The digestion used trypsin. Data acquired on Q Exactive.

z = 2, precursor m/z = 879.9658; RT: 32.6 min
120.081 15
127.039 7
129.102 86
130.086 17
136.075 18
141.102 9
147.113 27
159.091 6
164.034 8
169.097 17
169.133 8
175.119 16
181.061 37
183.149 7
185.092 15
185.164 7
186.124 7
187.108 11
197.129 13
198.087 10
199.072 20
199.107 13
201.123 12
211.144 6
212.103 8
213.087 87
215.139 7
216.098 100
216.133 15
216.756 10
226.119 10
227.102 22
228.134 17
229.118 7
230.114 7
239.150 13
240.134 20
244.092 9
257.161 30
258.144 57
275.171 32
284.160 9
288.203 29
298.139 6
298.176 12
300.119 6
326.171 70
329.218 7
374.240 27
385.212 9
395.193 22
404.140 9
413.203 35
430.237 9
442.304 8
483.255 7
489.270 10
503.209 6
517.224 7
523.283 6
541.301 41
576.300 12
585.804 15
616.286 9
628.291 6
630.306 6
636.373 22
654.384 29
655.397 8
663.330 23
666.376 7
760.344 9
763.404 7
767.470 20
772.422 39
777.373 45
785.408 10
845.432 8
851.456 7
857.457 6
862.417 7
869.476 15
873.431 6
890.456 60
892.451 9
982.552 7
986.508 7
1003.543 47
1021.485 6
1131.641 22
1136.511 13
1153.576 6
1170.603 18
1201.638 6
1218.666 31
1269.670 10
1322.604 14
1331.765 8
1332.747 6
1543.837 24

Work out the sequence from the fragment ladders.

The precursor appears at m/z 879.9658 with charge 2+; its neutral mass is 1757.917 Da.

y fragments, read from the C-terminus, starting with one water and one proton (19.018):
y1 147.113: +128.095 = K
y2 275.171: +128.058 = Q
y3 374.240: +99.069 = V
y4 489.270: +115.030 = D
y5 576.300: +87.030 = S
y6 663.330: +87.030 = S
y7 777.373: +114.043 = N
y8 890.456: +113.083 = L/I
y9 1003.543: +113.087 = L/I
y10 1131.641: +128.098 = K
y11 1218.666: +87.025 = S
y12 1331.765: +113.099 = L/I
y14 1543.837: +212.072 = a gap that fits D + P (order open)
Difference between MH+ and the last y ion: 215.09 = a gap that fits N + T, or Q + S (order open)

From the N-terminus, the b series, with one proton (1.007) as its origin:
b2 216.098: +215.091 = a gap that fits N + T, or Q + S (order open)
b? 628.291: +412.193 = an unresolved gap
b? 869.476: +241.185 = a gap that fits K + L/I (order open)
b? 982.552: +113.076 = L/I

What the steps support is [215.091 Da][212.072 Da]LSKLLNSSDVQK; they leave the rest open. Each L may be isoleucine.

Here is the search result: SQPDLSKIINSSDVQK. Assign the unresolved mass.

SQ weighs 215.091, for the gap of 215.091.
PD weighs 212.080, for the gap of 212.072.
The whole peptide comes to 1757.916 Da, against 1757.917 measured.

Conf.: 0.99
Peak annotations: 129.102 y1-H2O+, 130.086 y1-NH3+, 147.113 y1+, 198.087 b2-H2O+, 199.072 b2-NH3+, 216.098 b2+, 257.161 y2-H2O+, 258.144 y2-NH3+, 275.171 y2+, 326.171 int(PDL), 329.218 int(LSK), 374.240 y3+, 404.140 int(NSSD), 413.203 int(PDLS), 442.304 int(LSKI), 489.270 y4+, 541.301 int(PDLSK), 576.300 y5+, 628.291 b6+, 654.384 int(PDLSKI), 663.330 y6+, 666.376 y12++, 760.344 y7-NH3+, 763.404 y14-H2O++, 772.422 y14++, 777.373 y7+, 851.456 b8-H2O+, 869.476 b8+, 873.431 y8-NH3+, 890.456 y8+, 982.552 b9+, 986.508 y9-NH3+, 1003.543 y9+, 1131.641 y10+, 1201.638 y11-NH3+, 1218.666 y11+, 1331.765 y12+, 1543.837 y14+